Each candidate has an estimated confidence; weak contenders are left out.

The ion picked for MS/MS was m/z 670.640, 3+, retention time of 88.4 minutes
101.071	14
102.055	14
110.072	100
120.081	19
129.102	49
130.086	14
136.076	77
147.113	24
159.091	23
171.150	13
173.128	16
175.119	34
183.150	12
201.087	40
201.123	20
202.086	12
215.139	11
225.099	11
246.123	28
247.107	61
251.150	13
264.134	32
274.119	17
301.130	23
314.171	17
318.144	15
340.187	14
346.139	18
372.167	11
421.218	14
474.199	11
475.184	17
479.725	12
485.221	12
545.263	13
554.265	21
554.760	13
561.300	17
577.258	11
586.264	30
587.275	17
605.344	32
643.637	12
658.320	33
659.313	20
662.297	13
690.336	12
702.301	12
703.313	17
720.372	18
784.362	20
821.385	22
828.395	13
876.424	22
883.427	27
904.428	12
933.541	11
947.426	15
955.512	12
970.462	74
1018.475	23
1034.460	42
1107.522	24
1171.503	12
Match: QYAELAYHSYDAIYM(+15.99)R (0.90)
Modifications: oxidation on M15 | Intensity explained: 61% | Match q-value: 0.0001 | Neutral mass: 2008.898 Da | Order not shown by the fragments: Q1-L5, A6-Y7, D11-I13, Y14-M15
Ions assigned:
110.072 → imm(H)
136.076 → imm(Y)
970.462 → y8-CH4SO
1034.460 → y8
201.087 → int(AE)
175.119 → y1
658.320 → b6-H2O
605.344 → y5-CH4SO
264.134 → a2
586.264 → y9++
883.427 → y7-CH4SO
1107.522 → y9-CH4SO
301.130 → int(YH)
821.385 → b7-H2O
554.265 → y9-CH4SO++
784.362 → y6
720.372 → y6-CH4SO
346.139 → b3-NH3
314.171 → int(AEL)
587.275 → b5-H2O
475.184 → b4-NH3
703.313 → y11++
274.119 → b2-H2O
947.426 → y7
102.055 → imm(E)
421.218 → y3-CH4SO
101.071 → a1
485.221 → y3
479.725 → b8-H2O++
474.199 → b4-H2O
225.099 → int(HS)
577.258 → y9-H2O++
372.167 → int(AYH)

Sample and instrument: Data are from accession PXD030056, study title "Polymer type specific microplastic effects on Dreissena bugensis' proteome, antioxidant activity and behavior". This one is from Dreissena rostriformis bugensis. Quagga mussels (Dreissena bugensis) were exposed for nine days to microplastic particles of polyamide, polyethylene terephthalate, polystyrene or polylactic acid, or to ground mussel shell as a natural particle control. Behaviour, antioxidant enzyme activity and the digestive gland proteome were compared between exposure groups. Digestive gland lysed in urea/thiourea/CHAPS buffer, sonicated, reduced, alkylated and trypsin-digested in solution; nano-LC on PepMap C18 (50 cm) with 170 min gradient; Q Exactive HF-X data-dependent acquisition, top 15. Conditions of this sample: material: digestive gland. Proteins were subjected to digestion with trypsin. Acquired on Q Exactive HF-X.